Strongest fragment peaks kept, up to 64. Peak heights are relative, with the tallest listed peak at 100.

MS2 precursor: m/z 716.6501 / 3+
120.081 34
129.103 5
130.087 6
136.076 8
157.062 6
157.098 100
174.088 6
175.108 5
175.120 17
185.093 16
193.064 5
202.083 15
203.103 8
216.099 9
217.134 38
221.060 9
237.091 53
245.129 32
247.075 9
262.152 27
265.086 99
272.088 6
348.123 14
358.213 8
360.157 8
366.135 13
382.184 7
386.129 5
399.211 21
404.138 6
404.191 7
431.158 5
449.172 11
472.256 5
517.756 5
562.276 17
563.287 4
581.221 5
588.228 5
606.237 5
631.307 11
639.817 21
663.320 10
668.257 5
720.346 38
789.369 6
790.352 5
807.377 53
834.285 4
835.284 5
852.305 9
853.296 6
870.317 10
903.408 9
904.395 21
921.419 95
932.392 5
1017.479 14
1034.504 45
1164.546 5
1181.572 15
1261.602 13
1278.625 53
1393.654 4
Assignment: TM(diox)TTNSSDPFLNSGTYHSR, probability 0.90
Mods: dioxidation on M2
Molecular formula: C88H134N26O35S
Theoretical neutral mass: 2146.9226 Da
Matched intensity: 84%
Backbone bonds with an ion: 16 of 18
Source protein: Transcriptional coactivator YAP1 (YAP1, P46937)
Residues: 376-394
Residues the ladder does not order: T1-M2, T4-N5
Annotated peaks:
120.081 imm F
136.076 imm Y
174.088 NS-CO internal
175.108 TT-CO internal
175.120 y1
185.093 TT-H2O internal
202.083 NS internal
203.103 TT internal
216.099 TN internal
217.134 PF-CO internal
237.091 a2
245.129 PF internal
247.075 b2-H2O
262.152 y2
265.086 b2
348.123 b3-H2O
358.213 PFL internal
360.157 DPF internal
366.135 b3
382.184 y3-NH3
399.211 y3
404.191 y7²⁺
449.172 b4-H2O
472.256 PFLN internal
517.756 y9²⁺
562.276 y4
581.221 b5
631.307 y11-NH3²⁺
639.817 y11²⁺
663.320 y5
668.257 b6
720.346 y6
789.369 y7-H2O
790.352 y7-NH3
807.377 y7
852.305 b8-H2O
853.296 b8-NH3
870.317 b8
903.408 y8-H2O
904.395 y8-NH3
921.419 y8
1017.479 y9-NH3
1034.504 y9
1164.546 y10-NH3
1181.572 y10
1261.602 y11-NH3
1278.625 y11
1393.654 y12

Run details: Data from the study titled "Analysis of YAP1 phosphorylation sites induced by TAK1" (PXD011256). The sample derives from Homo sapiens. Experimental condition: strain: HEK293T; material: cells; genotype: Flag-YAP with HA-TAK1 overexpression; extract: anti-Flag immunoprecipitate (YAP). Protease: trypsin. Note that the data were acquired on LTQ Orbitrap Elite with HCD fragmentation.